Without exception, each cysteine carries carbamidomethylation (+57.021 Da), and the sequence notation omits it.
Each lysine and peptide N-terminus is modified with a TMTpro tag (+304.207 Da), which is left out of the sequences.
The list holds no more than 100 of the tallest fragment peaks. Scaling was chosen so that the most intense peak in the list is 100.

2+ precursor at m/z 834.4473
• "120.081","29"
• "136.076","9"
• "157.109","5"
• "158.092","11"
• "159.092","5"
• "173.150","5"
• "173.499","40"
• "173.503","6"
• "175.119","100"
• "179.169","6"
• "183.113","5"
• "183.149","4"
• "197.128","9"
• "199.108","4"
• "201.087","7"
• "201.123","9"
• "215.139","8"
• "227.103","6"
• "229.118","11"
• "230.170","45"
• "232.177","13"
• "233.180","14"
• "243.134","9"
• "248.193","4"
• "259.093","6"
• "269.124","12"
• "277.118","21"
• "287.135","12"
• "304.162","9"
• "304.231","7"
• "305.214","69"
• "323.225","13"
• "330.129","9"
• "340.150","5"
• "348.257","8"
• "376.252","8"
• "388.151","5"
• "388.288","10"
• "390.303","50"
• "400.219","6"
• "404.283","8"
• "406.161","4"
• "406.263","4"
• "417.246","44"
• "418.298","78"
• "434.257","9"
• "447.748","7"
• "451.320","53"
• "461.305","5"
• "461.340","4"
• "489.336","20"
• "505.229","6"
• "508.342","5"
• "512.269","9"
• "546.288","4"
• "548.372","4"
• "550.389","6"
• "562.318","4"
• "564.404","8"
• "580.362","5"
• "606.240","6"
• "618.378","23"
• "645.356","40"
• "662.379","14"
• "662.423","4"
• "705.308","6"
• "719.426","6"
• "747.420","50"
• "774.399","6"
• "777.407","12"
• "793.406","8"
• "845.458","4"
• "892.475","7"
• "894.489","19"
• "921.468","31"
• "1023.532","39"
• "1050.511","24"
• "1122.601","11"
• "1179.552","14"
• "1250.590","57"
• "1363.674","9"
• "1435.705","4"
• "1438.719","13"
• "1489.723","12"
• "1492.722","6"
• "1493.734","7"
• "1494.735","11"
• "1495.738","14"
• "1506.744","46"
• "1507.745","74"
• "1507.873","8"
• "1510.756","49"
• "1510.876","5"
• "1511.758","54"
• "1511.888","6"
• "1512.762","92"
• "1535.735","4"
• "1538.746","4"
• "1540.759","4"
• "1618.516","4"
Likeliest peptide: IAEEFEVELER
Confidence: 99%
Elemental formula: C68[13C]7H119N15[15N]2O25
Precursor mass error: +3.7 ppm
Taxon: Rattus norvegicus
Residues whose order the peaks leave open: none
What each peak is: 120.081 is Imm-F; 157.109 is y1-H2O+; 158.092 is y1-NH3+; 175.119 is y1+; 287.135 is y2-NH3+; 304.162 is y2+; 305.214 is intact tag; 330.129 is int AEE; 388.151 is int EEF-H2O; 390.303 is a1+; 400.219 is y3-NH3+; 406.161 is int EEF; 417.246 is y3+; 418.298 is b1+; 461.340 is a2+; 489.336 is b2+; 505.229 is int EFEV; 546.288 is y4+; 618.378 is b3+; 645.356 is y5+; 719.426 is a4+; 747.420 is b4+; 774.399 is y6+; 894.489 is b5+; 921.468 is y7+; 1023.532 is b6+; 1050.511 is y8+; 1122.601 is b7+; 1179.552 is y9+; 1250.590 is y10+

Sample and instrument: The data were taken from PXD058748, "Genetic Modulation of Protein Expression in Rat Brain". Source organism: Rattus norvegicus. Conditions of this sample: material: whole brain. Proteins were subjected to digestion with trypsin. Instrument: Orbitrap Fusion; fragmentation: HCD.